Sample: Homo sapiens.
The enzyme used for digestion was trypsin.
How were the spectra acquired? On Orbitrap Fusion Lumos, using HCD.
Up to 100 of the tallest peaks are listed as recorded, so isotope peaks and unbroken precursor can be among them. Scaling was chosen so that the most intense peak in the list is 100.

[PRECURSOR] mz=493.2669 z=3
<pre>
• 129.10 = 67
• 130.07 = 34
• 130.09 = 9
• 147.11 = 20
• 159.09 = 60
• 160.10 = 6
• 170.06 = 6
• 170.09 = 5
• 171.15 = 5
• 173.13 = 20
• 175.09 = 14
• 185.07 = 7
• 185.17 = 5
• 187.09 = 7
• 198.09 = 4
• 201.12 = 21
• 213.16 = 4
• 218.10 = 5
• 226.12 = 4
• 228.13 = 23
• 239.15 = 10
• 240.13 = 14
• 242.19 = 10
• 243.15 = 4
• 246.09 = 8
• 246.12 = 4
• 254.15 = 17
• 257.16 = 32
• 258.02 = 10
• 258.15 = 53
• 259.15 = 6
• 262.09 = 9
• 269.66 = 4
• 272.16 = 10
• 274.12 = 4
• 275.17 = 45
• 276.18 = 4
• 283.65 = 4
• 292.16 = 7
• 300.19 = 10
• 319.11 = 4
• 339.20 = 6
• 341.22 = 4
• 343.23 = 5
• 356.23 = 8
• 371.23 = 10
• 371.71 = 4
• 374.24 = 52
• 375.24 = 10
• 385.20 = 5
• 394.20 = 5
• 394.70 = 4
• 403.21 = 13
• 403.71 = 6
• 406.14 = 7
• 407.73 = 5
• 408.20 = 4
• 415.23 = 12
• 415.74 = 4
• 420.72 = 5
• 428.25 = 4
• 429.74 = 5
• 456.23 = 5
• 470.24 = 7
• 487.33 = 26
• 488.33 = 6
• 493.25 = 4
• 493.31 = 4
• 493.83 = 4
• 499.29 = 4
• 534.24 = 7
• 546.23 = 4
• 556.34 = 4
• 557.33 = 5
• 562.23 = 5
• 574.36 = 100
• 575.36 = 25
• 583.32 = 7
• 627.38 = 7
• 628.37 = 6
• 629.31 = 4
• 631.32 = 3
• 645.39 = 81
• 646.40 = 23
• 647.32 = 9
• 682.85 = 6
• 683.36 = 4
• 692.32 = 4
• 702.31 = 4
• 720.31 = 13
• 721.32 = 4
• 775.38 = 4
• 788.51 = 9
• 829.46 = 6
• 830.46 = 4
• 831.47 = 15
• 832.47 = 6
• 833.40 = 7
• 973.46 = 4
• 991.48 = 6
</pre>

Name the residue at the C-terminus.
Lysine, i.e. K.

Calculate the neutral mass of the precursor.
1476.779 Da. Working: subtract the proton mass 1.00728 from the m/z, then multiply by 3.

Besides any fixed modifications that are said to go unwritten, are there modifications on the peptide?
Yes. Reportable: oxidation on M4.

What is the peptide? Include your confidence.
IKNM(+15.99)GSWASLVQK (almost certain, 99%)

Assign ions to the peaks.
y1-H2O = 129.10; y1-NH3 = 130.09; y1 = 147.11; W immonium = 159.09; W immonium 13C = 160.10; int. SL-CO = 173.13; int. LV-CO = 185.17; int. SL = 201.12; int. LV = 213.16; int. VQ = 228.13; b2 = 242.19; int. KN = 243.15; int. SW-CO = 246.12; int. ASL-H2O = 254.15; y2-H2O = 257.16; y2-NH3 = 258.15; y2-NH3 13C = 259.15; int. NM(+15.99) = 262.09; int. ASL = 272.16; int. SW = 274.12; y2 = 275.17; y2 13C = 276.18; int. SLV = 300.19; int. NM(+15.99)G = 319.11; b3-NH3 = 339.20; int. LVQ = 341.22; b3 = 356.23; y3 = 374.24; y3 13C = 375.24; int. NM(+15.99)GS = 406.14; y7-NH3(2+) = 407.73; b7-H2O(2+) = 408.20; int. SLVQ = 428.25; y4 = 487.33; y4 13C = 488.33; y5-H2O = 556.34; y5-NH3 = 557.33; y5 = 574.36; y5 13C = 575.36; b6-CH4SO = 583.32; y6-H2O = 627.38; y6-NH3 = 628.37; b6-H2O = 629.31; y6 = 645.39; y6 13C = 646.40; b6 = 647.32; y12(2+) = 682.85; y12(2+) 13C = 683.36; y7 = 831.47; y7 13C = 832.47; b7 = 833.40; b9-H2O = 973.46